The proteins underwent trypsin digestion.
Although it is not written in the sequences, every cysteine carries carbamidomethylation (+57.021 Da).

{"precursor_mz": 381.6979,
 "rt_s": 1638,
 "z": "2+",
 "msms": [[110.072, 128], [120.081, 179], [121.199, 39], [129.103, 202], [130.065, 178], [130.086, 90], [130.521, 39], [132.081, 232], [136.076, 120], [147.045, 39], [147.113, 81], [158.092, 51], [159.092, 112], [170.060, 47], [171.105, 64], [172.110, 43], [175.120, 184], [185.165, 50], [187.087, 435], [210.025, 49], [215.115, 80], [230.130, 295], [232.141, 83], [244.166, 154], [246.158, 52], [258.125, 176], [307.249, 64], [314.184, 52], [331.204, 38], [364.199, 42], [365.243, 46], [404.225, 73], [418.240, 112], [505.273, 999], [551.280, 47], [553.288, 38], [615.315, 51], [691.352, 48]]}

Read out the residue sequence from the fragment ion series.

Precursor: m/z 381.6979; charge: 2+; neutral mass: 761.381 Da.

y ions read from the C-terminal end; the starting point is water plus a proton (19.018):
y1 175.120: +156.102 = R
y2 232.141: +57.021 = G
y3 331.204: +99.063 = V
y4 418.240: +87.036 = S
y5 505.273: +87.033 = S
y6 691.352: +186.079 = W
Delta (MH+ - last y): 71.04 = A

The matching sequence is AWSSVGR, which has a calculated mass of 761.382 Da.

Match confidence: 99%
Annotated peaks:
m/z 505.273: y5
m/z 230.130: a2
m/z 175.120: y1
m/z 258.125: b2
m/z 159.092: W immonium
m/z 418.240: y4
m/z 232.141: y2
m/z 215.115: y2-NH3
m/z 314.184: y3-NH3
m/z 158.092: y1-NH3
m/z 691.352: y6
m/z 331.204: y3